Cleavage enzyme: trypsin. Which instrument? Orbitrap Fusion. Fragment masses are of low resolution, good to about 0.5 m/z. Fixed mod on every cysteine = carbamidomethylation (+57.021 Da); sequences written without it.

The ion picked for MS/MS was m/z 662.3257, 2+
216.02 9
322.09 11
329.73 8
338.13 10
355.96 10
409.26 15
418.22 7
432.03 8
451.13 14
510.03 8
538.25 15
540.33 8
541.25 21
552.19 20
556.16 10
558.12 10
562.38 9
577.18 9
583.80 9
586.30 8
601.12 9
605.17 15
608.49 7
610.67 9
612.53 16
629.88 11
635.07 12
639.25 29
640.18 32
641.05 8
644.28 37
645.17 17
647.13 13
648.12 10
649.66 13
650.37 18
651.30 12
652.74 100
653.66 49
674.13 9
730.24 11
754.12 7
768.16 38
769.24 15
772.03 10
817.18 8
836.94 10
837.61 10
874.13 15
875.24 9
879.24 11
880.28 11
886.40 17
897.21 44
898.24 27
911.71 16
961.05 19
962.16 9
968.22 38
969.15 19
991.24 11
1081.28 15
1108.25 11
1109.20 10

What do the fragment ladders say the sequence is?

The precursor ion (m/z 662.3257, charge 2+) has a neutral mass of 1322.637 Da.

The y-ion series, read from the C-terminus, with a start of 19.018 (water plus a proton):
y2 322.09: +303.07 = a gap, perhaps F + R, or M(+15.99) + R
y3 451.13: +129.04 = E
y4 552.19: +101.06 = T
y5 639.25: +87.06 = S
y6 768.16: +128.91 = E
y7 897.21: +129.05 = E
y8 968.22: +71.01 = A
y9 1081.28: +113.06 = L/I
Taking the last y ion from MH+ leaves 242.36 = a gap, perhaps E + L/I, or K/Q + N

We read the b series from the N-terminus, starting from a proton (1.007):
b? 355.96: +354.95 = residues not identified by this step
b? 556.16: +200.20 = a gap, perhaps A + E, or L/I + S, or T + V
b? 772.03: +215.87 = a gap, perhaps D + T, or E + S

Reading, N- to C-terminus: [242.36 Da]LAEESTE[303.07 Da] (unresolved stretches are given as masses). Read L as L or I.

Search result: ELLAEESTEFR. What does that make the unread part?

242.36: EL, 242.127 by calculation
303.07: FR, 303.170 by calculation
Its calculated mass is 1322.635 Da, and the precursor gives 1322.637.

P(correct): 99%
Interpreted peaks: 322.09 = y2; 451.13 = y3; 552.19 = y4; 639.25 = y5; 768.16 = y6; 897.21 = y7; 968.22 = y8; 1081.28 = y9; 541.25 = y9^2; 355.96 = b3; 556.16 = b5; 772.03 = b7; 879.24 = y7-18; 338.13 = b3-18; 538.25 = b5-18; 754.12 = b7-18; 769.24 = y6 M+1; 898.24 = y7 M+1; 969.15 = y8 M+1